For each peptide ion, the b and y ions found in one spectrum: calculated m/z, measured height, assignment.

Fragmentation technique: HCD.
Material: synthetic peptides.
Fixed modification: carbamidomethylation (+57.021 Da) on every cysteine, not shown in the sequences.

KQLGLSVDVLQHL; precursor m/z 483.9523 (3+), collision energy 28
- {940.546, 10.0} "b9"
- {841.478, 59.8} "b8"
- {823.467, 15.2} "y7"
- {726.451, 17.2} "b7"
- {724.399, 100.0} "y6"
- {627.382, 87.9} "b6"
- {609.372, 95.1} "y5"
- {540.350, 36.5} "b5"
- {510.303, 82.9} "y4"
- {455.753, 5.7} "y8(2+)"
- {427.266, 10.6} "b4"
- {421.243, 12.8} "b8(2+)"
- {412.237, 5.4} "y7(2+)"
- {397.219, 29.0} "y3"
- {370.245, 9.4} "b3"
- {314.195, 6.7} "b6(2+)"
- {305.190, 13.6} "y5(2+)"
- {269.161, 60.2} "y2"
- {257.161, 3.5} "b2"
- {255.655, 9.9} "y4(2+)"
- {132.102, 22.8} "y1"

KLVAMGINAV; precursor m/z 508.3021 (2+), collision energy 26
- {898.518, 68.3} "b9"
- {827.481, 100.0} "b8"
- {774.418, 1.8} "y8"
- {713.438, 63.4} "b7"
- {675.349, 4.9} "y7"
- {604.312, 5.6} "y6"
- {600.354, 35.0} "b6"
- {543.332, 34.6} "b5"
- {473.272, 3.6} "y5"
- {449.763, 37.9} "b9(2+)"
- {414.244, 21.3} "b8(2+)"
- {412.292, 14.3} "b4"
- {357.223, 2.9} "b7(2+)"
- {341.255, 23.8} "b3"
- {303.166, 13.6} "y3"
- {242.186, 6.1} "b2"
- {189.123, 34.9} "y2"
- {118.086, 38.7} "y1"

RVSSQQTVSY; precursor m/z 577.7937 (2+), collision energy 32
- {973.506, 22.9} "b9"
- {886.474, 78.6} "b8"
- {787.406, 68.5} "b7"
- {686.358, 43.8} "b6"
- {558.299, 41.6} "b5"
- {487.257, 5.5} "b9(2+)"
- {430.241, 10.4} "b4"
- {394.206, 27.6} "b7(2+)"
- {368.182, 5.0} "y3"
- {343.683, 9.6} "b6(2+)"
- {343.209, 7.2} "b3"
- {279.653, 3.6} "b5(2+)"
- {269.113, 100.0} "y2"
- {256.177, 3.5} "b2"
- {182.081, 78.3} "y1"